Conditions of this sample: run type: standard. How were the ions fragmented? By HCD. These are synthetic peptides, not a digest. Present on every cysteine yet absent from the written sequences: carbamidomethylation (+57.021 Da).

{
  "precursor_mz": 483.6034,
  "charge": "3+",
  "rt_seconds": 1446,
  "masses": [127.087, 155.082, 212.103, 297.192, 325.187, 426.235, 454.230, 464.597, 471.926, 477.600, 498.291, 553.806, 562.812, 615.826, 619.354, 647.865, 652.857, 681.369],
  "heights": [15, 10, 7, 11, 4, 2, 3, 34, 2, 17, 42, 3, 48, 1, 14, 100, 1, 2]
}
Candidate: GPGLEPARGTLQPR [0.90]
Chemical formula: C62H105N21O19
Explained intensity: 98%
Cleavages seen: 5 of 13
Observed mass: 1447.788 Da
Identified fragments:
a2 127.09
b2 155.08
b3 212.10
a4 297.19
b4 325.19
a5 426.24
b5 454.23
y13^3 464.60
precursor-H2O^3 477.60
y9^2 498.29
y10-H2O^2 553.81
y10^2 562.81
y11^2 619.35
y12^2 647.87